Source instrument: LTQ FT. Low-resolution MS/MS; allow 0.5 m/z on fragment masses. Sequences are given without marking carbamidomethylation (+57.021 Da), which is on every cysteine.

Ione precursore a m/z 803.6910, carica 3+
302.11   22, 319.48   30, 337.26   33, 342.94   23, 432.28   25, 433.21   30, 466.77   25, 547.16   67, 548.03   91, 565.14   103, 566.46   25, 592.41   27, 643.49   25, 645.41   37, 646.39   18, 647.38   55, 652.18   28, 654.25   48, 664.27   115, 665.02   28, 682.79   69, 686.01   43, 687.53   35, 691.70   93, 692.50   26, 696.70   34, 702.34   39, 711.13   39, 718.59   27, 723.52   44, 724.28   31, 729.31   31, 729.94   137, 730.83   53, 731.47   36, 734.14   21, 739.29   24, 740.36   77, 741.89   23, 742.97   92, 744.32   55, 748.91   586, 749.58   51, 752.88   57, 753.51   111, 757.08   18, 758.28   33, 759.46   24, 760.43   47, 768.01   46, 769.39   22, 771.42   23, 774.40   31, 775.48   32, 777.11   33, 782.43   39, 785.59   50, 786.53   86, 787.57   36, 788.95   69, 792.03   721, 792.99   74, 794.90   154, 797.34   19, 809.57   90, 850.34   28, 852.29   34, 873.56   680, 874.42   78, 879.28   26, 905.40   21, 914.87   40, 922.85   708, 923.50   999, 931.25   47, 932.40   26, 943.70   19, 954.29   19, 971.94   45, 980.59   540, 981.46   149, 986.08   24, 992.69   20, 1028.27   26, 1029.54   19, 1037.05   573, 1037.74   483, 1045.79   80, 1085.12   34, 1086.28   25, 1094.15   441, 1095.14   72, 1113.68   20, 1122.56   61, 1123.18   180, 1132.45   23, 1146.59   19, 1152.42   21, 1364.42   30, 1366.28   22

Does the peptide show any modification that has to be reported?
None.

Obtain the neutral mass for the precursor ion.
The m/z less the proton mass (1.00728), all multiplied by 3, is 2408.051 Da.

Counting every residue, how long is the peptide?
A total of 21 residues.

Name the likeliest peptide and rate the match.
LSAHCSCDSRDNTLQVDINGF (prob. 0.99)

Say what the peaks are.
y5 (565.14), y6 (664.27), y7 (792.03), y8 (905.40), b8 (931.25), b14 2+ (809.57), b15 2+ (873.56), b16 2+ (922.85), b17 2+ (980.59), b18 2+ (1037.05), b18 3+ (691.70), b19 2+ (1094.15), b19 3+ (729.94), b20 3+ (748.91), y5-H2O (547.16), y5-NH3 (548.03), y7 isotope (792.99), b8 isotope (932.40)

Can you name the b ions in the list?
b8, b14, b15, b16, b17, b18, b19 and b20.

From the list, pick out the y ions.
y5, y6, y7 and y8.